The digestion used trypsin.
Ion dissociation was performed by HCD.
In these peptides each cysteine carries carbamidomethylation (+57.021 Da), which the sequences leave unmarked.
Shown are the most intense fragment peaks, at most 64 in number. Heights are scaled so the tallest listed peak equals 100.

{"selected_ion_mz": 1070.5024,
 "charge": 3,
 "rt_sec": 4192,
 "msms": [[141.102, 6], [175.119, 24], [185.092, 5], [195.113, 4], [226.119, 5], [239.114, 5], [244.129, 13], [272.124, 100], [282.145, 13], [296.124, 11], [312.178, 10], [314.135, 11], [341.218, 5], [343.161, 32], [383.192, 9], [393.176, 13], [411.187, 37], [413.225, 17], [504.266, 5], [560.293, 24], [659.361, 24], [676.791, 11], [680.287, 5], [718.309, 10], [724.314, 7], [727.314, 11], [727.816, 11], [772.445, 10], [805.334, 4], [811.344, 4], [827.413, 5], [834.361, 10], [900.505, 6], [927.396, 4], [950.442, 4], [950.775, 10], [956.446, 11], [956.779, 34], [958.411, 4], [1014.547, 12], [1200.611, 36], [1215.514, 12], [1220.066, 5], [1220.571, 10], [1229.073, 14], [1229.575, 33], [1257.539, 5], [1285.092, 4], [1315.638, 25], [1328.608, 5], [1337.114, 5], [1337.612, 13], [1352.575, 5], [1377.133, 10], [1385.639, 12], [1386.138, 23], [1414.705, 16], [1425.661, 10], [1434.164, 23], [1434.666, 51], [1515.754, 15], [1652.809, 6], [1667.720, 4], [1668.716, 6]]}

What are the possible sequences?
1) [Carbamyl]-DLAPPSEPSESFQEHTVDGENQIVFTHR (near certain, 99%)

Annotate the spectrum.
y1 = 175.119, internal-PS = 185.092, internal-PP = 195.113, internal-HT = 239.114, a2 = 244.129, b2 = 272.124, internal-PPS = 282.145, internal-PSE-H2O = 296.124, y2 = 312.178, internal-PSE = 314.135, internal-QIV = 341.218, b3 = 343.161, internal-PPSE = 411.187, y3 = 413.225, y4 = 560.293, y5 = 659.361, y6 = 772.445, y7 = 900.505, y25³⁺ = 956.446, y25³⁺ isotope = 956.779, y8 = 1014.547, y10 = 1200.611, y21-H2O²⁺ = 1220.066, y21-NH3²⁺ = 1220.571, y21²⁺ = 1229.073, y21²⁺ isotope = 1229.575, y22-NH3²⁺ = 1285.092, y11 = 1315.638, y23-NH3²⁺ = 1328.608, y23²⁺ = 1337.114, y23²⁺ isotope = 1337.612, y24-NH3²⁺ = 1377.133, y24²⁺ = 1385.639, y24²⁺ isotope = 1386.138, y12 = 1414.705, y25-NH3²⁺ = 1425.661, y25²⁺ = 1434.164, y25²⁺ isotope = 1434.666, y13 = 1515.754, y14 = 1652.809